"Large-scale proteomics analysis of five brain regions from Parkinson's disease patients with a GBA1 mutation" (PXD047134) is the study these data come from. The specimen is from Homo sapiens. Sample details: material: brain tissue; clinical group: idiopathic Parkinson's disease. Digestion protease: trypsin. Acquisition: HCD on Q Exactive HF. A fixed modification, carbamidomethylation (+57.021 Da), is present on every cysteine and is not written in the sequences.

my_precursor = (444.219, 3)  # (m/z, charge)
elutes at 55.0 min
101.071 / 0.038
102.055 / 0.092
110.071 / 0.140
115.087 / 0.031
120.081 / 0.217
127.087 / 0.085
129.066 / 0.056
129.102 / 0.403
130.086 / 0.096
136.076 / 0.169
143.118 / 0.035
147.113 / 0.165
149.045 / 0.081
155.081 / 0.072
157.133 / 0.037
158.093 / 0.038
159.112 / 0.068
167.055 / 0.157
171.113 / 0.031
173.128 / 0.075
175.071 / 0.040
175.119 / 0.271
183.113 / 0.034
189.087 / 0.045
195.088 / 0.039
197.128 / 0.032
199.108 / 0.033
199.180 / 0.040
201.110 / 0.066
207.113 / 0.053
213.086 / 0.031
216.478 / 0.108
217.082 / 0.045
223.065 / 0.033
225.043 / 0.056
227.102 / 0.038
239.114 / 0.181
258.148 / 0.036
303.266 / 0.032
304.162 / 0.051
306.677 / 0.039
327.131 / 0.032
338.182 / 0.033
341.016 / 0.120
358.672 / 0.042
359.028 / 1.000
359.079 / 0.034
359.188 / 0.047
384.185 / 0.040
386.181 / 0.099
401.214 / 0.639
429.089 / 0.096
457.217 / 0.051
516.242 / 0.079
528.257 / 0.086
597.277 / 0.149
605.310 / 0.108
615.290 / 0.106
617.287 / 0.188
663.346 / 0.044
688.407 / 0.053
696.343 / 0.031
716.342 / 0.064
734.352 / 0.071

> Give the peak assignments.
immonium E: 102.055
immonium H: 110.071
immonium F: 120.081
y1-NH3+: 158.093
y1+: 175.119
y3++: 201.110
b2+: 239.114
y2+: 304.162
y3-NH3+: 384.185
b3+: 386.181
y3+: 401.214
b4+: 457.217
y4+: 516.242
b5+: 528.257
b6-H2O+: 597.277
b6+: 615.290
y5+: 617.287
b7-H2O+: 696.343

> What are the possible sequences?
THFAASVTDPER (0.99)

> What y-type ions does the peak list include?
y1, y2, y3, y4 and y5.

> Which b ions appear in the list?
b2, b3, b4, b5 and b6.